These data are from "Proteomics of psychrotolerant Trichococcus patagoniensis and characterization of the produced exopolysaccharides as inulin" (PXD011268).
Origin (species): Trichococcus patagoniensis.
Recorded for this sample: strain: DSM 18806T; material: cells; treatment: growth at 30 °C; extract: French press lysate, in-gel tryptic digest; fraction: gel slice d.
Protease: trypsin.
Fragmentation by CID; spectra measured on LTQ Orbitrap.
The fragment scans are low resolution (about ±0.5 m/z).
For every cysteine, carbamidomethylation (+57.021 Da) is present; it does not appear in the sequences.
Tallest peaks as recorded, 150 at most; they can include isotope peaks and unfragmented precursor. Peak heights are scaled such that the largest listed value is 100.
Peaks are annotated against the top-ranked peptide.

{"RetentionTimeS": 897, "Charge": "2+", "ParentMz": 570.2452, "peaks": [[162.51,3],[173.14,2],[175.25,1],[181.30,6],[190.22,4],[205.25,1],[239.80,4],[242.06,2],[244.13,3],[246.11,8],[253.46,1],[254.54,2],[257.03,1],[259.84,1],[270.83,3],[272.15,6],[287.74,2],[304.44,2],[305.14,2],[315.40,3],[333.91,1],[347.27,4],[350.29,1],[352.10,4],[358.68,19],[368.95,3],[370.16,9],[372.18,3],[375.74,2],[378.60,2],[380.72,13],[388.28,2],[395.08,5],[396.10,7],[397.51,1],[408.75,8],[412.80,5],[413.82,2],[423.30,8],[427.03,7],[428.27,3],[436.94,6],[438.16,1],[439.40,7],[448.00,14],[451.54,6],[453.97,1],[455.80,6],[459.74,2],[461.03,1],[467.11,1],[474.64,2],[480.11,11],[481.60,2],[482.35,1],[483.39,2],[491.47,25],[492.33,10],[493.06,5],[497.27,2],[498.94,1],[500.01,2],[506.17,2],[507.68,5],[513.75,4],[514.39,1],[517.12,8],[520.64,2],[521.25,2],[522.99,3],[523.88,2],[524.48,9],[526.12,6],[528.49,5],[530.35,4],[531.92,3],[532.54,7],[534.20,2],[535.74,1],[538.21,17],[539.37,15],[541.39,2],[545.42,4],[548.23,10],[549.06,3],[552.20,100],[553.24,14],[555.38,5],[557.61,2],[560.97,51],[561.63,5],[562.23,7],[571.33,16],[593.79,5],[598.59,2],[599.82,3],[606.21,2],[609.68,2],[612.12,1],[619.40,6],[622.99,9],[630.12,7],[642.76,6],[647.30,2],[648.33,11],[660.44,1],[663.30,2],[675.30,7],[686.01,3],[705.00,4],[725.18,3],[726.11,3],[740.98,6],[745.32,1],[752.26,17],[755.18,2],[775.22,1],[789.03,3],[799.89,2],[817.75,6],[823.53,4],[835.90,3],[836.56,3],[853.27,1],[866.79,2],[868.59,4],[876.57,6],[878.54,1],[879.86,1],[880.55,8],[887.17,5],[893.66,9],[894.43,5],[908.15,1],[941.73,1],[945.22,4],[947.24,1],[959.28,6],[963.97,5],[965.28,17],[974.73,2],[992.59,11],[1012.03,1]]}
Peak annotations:
mz,ion
622.99,y5
752.26,y6 +E
880.55,y8 +GA
491.47,y9++ +T
517.12,b6
648.33,b7 +M
965.28,b10 +GME
370.16,b5-H2O
630.12,b7-H2O
560.97,prec-H2O++
Likeliest peptide: GTTGAEMGMER, 0.99
Mods: none
Elemental formula: C43H74N14O18S2
Calculated mass: 1138.4747 Da
Error: +1.0 ppm
Bonds covered: 6 of 10
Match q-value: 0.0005
Protein match: Uridylate kinase (pyrH, A0A2T5IKA7)
Precursor neutral mass: 1138.476 Da